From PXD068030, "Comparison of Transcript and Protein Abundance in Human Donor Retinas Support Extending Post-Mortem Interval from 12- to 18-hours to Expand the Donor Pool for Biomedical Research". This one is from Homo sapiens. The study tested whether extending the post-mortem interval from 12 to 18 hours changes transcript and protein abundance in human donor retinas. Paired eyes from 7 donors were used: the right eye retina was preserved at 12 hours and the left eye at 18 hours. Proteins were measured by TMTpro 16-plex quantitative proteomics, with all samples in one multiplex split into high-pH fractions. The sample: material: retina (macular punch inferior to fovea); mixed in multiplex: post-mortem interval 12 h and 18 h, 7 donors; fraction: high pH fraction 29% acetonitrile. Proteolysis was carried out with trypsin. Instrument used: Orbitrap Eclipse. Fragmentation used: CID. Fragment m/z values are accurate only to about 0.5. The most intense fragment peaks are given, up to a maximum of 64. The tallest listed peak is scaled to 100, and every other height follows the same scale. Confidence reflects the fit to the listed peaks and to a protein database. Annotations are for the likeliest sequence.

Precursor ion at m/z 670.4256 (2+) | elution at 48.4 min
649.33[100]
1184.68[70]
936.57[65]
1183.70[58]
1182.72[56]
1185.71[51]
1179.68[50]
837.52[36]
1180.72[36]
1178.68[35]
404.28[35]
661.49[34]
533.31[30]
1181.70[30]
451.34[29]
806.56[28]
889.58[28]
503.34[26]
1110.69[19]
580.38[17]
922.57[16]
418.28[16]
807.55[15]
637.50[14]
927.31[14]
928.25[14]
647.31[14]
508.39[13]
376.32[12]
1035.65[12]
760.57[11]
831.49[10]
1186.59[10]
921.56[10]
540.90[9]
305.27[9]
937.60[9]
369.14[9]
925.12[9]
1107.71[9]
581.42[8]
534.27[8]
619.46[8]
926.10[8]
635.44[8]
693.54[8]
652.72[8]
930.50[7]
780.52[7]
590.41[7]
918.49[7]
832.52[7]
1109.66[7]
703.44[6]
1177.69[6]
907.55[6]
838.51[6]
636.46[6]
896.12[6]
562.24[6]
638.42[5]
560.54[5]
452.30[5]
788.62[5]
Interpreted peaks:
| m/z | ion |
|---|---|
| 376.32 | a1 |
| 404.28 | b1 |
| 451.34 | y1 |
| 452.30 | y1 13C |
| 503.34 | b2 |
| 560.54 | b3 |
| 580.38 | y2 |
| 581.42 | y2 13C |
| 619.46 | a4 |
| 647.31 | b4 |
| 661.49 | precursor-H2O^2+ |
| 693.54 | y3 |
| 760.57 | b5 |
| 780.52 | y4 |
| 837.52 | y5 |
| 838.51 | y5 13C |
| 889.58 | b6 |
| 918.49 | y6-H2O |
| 936.57 | y6 |
| 937.60 | y6 13C |
Hits: {"[TMTpro]-VVGSLEK[TMTpro]": "99%"}
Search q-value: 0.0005
Protein match: Transmembrane protein with metallophosphoesterase domain (TMPPE, Q6ZT21)
Location: 152-158